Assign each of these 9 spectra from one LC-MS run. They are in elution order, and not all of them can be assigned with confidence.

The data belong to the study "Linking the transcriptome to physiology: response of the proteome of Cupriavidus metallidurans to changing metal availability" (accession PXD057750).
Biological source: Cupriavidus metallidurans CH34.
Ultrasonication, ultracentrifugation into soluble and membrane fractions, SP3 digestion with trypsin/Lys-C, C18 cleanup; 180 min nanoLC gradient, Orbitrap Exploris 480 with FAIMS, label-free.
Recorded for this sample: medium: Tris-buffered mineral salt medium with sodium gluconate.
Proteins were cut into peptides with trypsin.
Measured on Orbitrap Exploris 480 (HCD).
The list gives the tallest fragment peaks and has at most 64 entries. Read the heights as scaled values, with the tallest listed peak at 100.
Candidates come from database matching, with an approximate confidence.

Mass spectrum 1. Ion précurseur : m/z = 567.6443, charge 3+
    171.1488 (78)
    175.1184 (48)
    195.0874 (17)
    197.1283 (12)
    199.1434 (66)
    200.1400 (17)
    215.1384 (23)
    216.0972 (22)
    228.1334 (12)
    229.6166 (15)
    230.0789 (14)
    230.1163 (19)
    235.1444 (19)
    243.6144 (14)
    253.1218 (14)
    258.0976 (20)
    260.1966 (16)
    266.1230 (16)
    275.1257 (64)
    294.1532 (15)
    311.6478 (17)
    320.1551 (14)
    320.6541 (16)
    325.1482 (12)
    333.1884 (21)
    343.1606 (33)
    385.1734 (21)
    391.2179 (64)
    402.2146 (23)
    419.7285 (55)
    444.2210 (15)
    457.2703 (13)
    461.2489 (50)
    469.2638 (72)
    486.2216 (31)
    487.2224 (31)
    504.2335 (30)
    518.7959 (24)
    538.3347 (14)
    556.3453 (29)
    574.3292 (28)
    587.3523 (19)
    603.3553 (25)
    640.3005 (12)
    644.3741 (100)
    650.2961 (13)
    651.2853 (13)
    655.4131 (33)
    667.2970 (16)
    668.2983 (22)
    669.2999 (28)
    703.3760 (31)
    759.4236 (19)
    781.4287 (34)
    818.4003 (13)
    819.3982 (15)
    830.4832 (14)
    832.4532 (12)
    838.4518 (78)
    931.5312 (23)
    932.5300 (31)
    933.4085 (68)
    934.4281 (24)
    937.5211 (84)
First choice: GKGTLVVLN[+0.9840]DEIQTGR (confidence 0.90)
Mods: deamidation on N9
Ions assigned:
175.1184: y_1
333.1884: y_3
461.2489: y_4
574.3292: y_5
703.3760: y_6
818.4003: y_7
457.2703: b_5
556.3453: b_6
655.4131: b_7
444.2210: y_4-NH3
538.3347: b_6-H2O

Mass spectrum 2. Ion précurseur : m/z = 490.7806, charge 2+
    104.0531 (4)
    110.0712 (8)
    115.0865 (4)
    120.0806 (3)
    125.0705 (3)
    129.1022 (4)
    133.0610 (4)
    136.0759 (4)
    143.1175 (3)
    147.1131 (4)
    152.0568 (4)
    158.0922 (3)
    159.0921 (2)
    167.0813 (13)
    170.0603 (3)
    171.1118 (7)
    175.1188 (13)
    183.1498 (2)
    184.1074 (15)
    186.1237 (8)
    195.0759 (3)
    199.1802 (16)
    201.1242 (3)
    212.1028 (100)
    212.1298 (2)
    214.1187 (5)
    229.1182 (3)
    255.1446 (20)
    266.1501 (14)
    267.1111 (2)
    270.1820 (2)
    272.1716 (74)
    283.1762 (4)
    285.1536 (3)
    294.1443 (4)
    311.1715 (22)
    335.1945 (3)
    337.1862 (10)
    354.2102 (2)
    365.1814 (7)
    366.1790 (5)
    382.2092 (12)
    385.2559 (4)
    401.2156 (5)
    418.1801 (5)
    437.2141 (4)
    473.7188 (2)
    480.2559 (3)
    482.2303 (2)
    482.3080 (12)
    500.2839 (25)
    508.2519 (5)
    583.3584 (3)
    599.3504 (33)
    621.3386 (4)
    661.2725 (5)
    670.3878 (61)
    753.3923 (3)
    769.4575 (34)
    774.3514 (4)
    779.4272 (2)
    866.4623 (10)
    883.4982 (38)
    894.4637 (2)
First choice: PNVAVVEPR (confidence 0.99)
Mods: none
Ions assigned:
175.1188: y_1
272.1716: y_2
401.2156: y_3
500.2839: y_4
599.3504: y_5
670.3878: y_6
769.4575: y_7
883.4982: y_8
212.1028: b_2
311.1715: b_3
382.2092: b_4
158.0922: y_1-NH3
255.1446: y_2-NH3
195.0759: b_2-NH3
294.1443: b_3-NH3
365.1814: b_4-NH3
184.1074: a_2
283.1762: a_3
143.1175: internal VA-CO
171.1118: internal VA
186.1237: internal NV-CO
201.1242: internal VE-CO
214.1187: internal NV
229.1182: internal VE
270.1820: internal VAV
285.1536: internal NVA

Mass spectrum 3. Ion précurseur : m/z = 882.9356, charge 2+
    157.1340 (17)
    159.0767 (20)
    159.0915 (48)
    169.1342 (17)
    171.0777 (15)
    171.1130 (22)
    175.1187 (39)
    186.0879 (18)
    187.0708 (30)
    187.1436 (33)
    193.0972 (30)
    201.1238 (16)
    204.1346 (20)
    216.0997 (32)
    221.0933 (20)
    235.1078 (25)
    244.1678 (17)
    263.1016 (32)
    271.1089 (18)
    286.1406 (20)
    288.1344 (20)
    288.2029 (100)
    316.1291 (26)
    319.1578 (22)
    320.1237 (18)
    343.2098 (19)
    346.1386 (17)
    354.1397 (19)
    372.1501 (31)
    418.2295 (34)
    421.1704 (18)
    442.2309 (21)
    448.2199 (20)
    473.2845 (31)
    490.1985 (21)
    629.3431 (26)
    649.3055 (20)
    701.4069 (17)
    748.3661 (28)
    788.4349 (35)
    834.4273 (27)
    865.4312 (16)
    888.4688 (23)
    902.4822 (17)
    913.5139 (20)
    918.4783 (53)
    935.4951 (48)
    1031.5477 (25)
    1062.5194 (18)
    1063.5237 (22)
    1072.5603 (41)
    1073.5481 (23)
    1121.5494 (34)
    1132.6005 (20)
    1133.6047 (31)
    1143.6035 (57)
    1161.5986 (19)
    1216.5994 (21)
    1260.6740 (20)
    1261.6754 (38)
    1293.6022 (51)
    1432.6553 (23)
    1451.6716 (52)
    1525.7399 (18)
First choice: FDGEVSVEGNTLVVN[+0.9840]GK (confidence 0.45)
Ions assigned:
204.1346: y_2
319.1578: y_3
418.2295: y_4
902.4822: y_9
1031.5477: y_10
263.1016: b_2
320.1237: b_3
235.1078: a_2

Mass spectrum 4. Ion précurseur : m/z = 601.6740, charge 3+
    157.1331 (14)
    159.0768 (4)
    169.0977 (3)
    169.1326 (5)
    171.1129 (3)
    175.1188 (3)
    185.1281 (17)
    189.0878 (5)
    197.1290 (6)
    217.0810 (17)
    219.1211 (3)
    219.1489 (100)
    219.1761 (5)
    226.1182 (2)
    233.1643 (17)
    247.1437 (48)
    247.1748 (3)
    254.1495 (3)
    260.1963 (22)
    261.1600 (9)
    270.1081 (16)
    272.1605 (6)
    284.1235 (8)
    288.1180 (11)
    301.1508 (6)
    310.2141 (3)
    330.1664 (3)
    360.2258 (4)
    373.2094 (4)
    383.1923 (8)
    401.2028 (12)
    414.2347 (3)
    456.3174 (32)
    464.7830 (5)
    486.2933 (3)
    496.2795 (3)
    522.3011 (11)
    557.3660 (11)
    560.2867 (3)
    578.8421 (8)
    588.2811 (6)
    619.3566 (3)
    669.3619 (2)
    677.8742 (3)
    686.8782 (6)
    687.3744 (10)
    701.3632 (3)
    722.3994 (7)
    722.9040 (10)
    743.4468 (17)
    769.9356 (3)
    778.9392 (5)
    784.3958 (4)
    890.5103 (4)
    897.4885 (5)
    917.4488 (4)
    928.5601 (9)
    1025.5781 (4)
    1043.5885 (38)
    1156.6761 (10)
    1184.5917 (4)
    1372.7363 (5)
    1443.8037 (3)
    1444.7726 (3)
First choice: VFLASEINK[+58.0055]WTPVIK (confidence 0.75)
Ions assigned:
260.1963: y_2
456.3174: y_4
557.3660: y_5
743.4468: y_6
1043.5885: y_8
522.3011: y_8++
1156.6761: y_9
578.8421: y_9++
1372.7363: y_11
686.8782: y_11++
1443.8037: y_12
722.3994: y_12++
778.9392: y_13++
247.1437: b_2
360.2258: b_3
1444.7726: b_12
1025.5781: y_8-H2O
677.8742: y_11-H2O++
769.9356: y_13-H2O++
219.1489: a_2
157.1331: internal LA-CO
159.0768: internal AS
169.1326: internal PV-CO
185.1281: internal LA
189.0878: internal SE-CO
197.1290: internal PV
217.0810: internal SE
233.1643: internal FL-CO
254.1495: internal LAS-H2O
261.1600: internal FL
270.1081: internal ASE-H2O
272.1605: internal LAS
288.1180: internal ASE
301.1508: internal NK[+58.0055]
310.2141: internal PVI
330.1664: internal SEI
401.2028: internal LASE
414.2347: internal INK[+58.0055]
588.2811: internal NK[+58.0055]WT
687.3744: y_11++ isotope
722.9040: y_12++ isotope

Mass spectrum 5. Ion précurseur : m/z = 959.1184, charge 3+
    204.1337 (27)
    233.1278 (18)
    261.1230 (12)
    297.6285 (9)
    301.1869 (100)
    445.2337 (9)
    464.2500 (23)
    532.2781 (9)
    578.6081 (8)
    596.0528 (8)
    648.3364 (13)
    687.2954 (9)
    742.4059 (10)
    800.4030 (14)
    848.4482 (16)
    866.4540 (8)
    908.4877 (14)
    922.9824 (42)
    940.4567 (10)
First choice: YKADAVTVSPYMGFDSM[+15.9949]SPYLAYPGK picked at isotope +1 (confidence 0.35); YKADAVTVSPYM[+15.9949]GFDSMSPYLAYPGK picked at isotope +1 (confidence 0.25)
Ions assigned (top candidate):
204.1337: y_2
301.1869: y_3
464.2500: y_4
908.4877: y_8
648.3364: b_6
848.4482: b_8
233.1278: internal PY-CO
261.1230: internal PY

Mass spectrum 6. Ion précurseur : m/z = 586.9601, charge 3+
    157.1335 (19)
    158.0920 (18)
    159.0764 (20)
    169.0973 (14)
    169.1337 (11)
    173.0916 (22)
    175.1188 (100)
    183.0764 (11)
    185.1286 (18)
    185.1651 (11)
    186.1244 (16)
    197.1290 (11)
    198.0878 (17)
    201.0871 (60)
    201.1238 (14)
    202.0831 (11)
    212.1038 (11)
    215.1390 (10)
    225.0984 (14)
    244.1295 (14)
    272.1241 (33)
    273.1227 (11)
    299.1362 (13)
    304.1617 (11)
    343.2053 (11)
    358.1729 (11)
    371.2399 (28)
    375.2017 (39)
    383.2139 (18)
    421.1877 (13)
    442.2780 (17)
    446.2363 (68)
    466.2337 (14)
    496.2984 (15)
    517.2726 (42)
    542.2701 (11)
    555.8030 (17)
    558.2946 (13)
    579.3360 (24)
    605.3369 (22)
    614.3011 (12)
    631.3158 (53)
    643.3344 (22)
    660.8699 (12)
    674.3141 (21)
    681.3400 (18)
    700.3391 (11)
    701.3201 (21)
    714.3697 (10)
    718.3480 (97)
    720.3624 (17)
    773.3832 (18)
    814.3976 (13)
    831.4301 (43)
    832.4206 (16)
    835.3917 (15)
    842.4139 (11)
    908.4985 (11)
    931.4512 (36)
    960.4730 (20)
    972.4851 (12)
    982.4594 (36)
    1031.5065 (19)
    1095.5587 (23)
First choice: NPADFLQDTIM[+15.9949]LAHR picked at isotope +1 (confidence 0.70)
Ions assigned:
175.1188: y_1
383.2139: y_3
496.2984: y_4
643.3344: y_5
972.4851: y_8
212.1038: b_2
158.0920: y_1-NH3
579.3360: y_5-CH4SO
908.4985: y_8-CH4SO
542.2701: y_9-NH3++

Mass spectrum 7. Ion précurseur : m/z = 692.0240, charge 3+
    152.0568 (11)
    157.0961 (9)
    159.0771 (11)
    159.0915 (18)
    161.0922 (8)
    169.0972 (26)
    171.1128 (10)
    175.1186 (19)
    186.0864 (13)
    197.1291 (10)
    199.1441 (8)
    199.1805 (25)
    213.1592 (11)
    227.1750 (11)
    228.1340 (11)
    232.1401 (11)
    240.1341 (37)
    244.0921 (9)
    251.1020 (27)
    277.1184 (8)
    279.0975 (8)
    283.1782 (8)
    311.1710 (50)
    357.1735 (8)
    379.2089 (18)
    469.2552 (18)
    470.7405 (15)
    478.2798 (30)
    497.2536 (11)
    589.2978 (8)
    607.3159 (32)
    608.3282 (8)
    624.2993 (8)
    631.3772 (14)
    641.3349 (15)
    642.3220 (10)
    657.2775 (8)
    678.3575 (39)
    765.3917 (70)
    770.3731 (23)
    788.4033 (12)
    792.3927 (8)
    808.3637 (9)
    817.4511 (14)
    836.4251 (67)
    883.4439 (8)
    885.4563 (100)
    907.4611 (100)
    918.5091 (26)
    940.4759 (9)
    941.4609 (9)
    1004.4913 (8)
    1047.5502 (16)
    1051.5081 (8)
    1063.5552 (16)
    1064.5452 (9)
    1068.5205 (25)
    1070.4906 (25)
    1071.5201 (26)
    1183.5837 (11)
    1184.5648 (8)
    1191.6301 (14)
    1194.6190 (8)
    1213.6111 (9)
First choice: LLQDN[+0.9840]GQIGAGVAASAEVFGR (confidence 0.85); LLQDNGQ[+0.9840]IGAGVAASAEVFGR (confidence 0.15)
Mods: deamidation on N5
Ions assigned (top candidate):
175.1186: y_1
232.1401: y_2
379.2089: y_3
478.2798: y_4
607.3159: y_5
678.3575: y_6
765.3917: y_7
836.4251: y_8
907.4611: y_9
1063.5552: y_11
1191.6301: y_13
227.1750: b_2
770.3731: b_7
883.4439: b_8
940.4759: b_9
1068.5205: b_11
624.2993: b_6-H2O
1051.5081: b_11-NH3
199.1805: a_2
157.0961: internal GV
159.0771: internal AS
171.1128: internal IG
186.0864: internal GQ
228.1340: internal AGV
244.0921: internal QD

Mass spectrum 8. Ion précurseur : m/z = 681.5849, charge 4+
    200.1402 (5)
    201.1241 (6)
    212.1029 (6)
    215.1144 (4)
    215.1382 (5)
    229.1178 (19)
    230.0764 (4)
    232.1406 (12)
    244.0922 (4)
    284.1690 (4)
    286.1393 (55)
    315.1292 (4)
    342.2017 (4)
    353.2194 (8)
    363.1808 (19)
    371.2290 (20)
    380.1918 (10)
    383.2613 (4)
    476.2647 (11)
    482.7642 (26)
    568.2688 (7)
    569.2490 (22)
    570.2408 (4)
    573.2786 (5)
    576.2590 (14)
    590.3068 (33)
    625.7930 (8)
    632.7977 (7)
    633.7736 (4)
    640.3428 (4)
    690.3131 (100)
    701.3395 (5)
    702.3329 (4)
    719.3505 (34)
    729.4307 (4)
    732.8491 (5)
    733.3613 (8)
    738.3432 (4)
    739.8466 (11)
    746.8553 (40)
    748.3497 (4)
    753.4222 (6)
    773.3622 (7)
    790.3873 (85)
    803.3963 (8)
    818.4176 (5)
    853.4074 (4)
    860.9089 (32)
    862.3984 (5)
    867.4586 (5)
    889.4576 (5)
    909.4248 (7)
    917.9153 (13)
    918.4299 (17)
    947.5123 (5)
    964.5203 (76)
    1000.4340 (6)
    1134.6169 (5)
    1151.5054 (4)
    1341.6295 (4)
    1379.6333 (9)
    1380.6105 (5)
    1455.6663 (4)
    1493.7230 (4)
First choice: IEHGEGRQEDLDLLN[+0.9840]NVAENIMGR (confidence 0.50); IEHGEGRQEDLDLLNNVAENIMGR picked at isotope +1 (confidence 0.35)
Ions assigned (top candidate):
232.1406: y_2
363.1808: y_3
476.2647: y_4
590.3068: y_5
719.3505: y_6
790.3873: y_7
889.4576: y_8
380.1918: b_3
1151.5054: b_10
576.2590: b_10++
632.7977: b_11++
690.3131: b_12++
746.8553: b_13++
803.3963: b_14++
860.9089: b_15++
215.1144: y_2-NH3
573.2786: y_5-NH3
701.3395: y_6-H2O
773.3622: y_7-NH3
738.3432: b_13-NH3++
909.4248: b_16-NH3++
215.1382: a_2
201.1241: internal DL-CO
229.1178: internal DL
230.0764: internal N[+0.9840]N
244.0922: internal EN
315.1292: internal AEN
342.2017: internal LDL

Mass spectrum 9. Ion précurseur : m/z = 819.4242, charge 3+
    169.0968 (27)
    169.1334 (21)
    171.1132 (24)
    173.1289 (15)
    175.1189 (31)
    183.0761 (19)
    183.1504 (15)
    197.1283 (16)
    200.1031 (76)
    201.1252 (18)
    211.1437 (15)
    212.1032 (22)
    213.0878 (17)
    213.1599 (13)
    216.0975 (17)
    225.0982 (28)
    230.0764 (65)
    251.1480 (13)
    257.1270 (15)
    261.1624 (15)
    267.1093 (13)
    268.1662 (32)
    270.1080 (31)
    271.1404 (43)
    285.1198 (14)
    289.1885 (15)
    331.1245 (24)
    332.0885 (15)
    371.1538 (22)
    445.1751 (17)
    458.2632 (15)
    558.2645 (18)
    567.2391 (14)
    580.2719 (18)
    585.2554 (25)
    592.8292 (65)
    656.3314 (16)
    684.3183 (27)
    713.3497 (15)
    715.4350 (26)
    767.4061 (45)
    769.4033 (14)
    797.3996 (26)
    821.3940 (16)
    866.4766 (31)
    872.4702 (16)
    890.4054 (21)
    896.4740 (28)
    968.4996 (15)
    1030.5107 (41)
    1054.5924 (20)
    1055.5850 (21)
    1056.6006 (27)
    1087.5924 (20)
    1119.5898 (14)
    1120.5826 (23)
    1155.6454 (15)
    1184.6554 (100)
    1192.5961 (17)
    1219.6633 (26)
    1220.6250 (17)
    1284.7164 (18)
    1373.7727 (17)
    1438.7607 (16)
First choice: DNTPAVIN[+0.9840]M[+15.9949]SIVPGDTVDVIVAAK (confidence 0.65)
Ions assigned:
289.1885: y_3
715.4350: y_7
1087.5924: y_11
1184.6554: y_12
592.8292: y_12++
230.0764: b_2
331.1245: b_3
201.1252: y_2-NH3
580.2719: b_6-H2O
268.1662: internal PAV
270.1080: internal PGD
371.1538: internal PGDT
585.2554: internal PGDTVD